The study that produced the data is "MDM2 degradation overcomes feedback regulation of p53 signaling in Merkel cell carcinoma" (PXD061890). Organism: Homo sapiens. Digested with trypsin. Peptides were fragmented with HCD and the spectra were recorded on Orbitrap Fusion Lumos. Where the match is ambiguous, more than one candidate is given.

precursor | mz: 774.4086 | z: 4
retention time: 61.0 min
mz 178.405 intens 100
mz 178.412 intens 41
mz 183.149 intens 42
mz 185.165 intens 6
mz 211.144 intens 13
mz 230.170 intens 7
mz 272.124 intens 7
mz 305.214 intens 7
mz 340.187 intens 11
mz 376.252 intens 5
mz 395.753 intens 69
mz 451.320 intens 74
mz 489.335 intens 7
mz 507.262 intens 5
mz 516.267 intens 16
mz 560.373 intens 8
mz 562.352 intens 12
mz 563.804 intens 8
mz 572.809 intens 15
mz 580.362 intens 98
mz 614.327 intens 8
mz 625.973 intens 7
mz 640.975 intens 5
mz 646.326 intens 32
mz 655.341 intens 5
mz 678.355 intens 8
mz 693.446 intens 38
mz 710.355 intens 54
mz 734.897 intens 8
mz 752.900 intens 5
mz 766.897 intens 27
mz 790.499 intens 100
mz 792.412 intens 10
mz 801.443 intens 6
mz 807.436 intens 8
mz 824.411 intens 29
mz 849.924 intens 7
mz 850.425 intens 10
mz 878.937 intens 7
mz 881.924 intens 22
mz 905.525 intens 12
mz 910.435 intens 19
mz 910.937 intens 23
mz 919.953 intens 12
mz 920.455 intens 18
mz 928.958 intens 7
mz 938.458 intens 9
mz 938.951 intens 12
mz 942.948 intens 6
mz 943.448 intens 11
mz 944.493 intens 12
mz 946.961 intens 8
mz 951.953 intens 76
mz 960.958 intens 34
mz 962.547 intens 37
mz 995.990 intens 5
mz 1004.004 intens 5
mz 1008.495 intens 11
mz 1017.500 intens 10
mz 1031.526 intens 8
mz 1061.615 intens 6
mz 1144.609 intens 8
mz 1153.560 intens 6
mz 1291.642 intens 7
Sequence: (+304.21)-ALASC(+57.02)HSLM(+15.99)QLDDGTLVGDPLEK(+304.21), almost certain
Mods: a TMTpro tag on the N-terminus, carbamidomethylation on C5, oxidation on M9 and a TMTpro tag on K23; Molecular formula: C120[13C]14H222N30[15N]4O44S2; Monoisotopic mass: 3093.5972 Da; Backbone bonds with an ion: 21 of 22; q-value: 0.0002; Organism: Homo sapiens
Marked peaks: {"790.499": "y4", "580.362": "y2", "951.953": "b15-H2O(2+)", "451.320": "y1", "395.753": "y4(2+)", "710.355": "b10(2+)", "183.149": "internal-PL-CO", "693.446": "y3", "962.547": "y6", "960.958": "b15(2+)", "646.326": "b9(2+)", "824.411": "b12(2+)", "766.897": "b11(2+)", "910.937": "b14(2+) M+1", "881.924": "b13(2+)", "910.435": "b14(2+)", "516.267": "b7(2+)", "572.809": "b8(2+)", "211.144": "internal-PL", "562.352": "y2-H2O", "905.525": "y5", "944.493": "b6", "340.187": "internal-PLE", "1008.495": "b16-H2O(2+)", "1017.500": "b16(2+)", "1144.609": "b8", "560.373": "b3", "1031.526": "b7", "807.436": "b5", "563.804": "b8-H2O(2+)", "272.124": "internal-VGD", "489.335": "b2", "1291.642": "b9", "305.214": "tag ion", "1061.615": "y7", "507.262": "b7-H2O(2+)", "376.252": "b1"}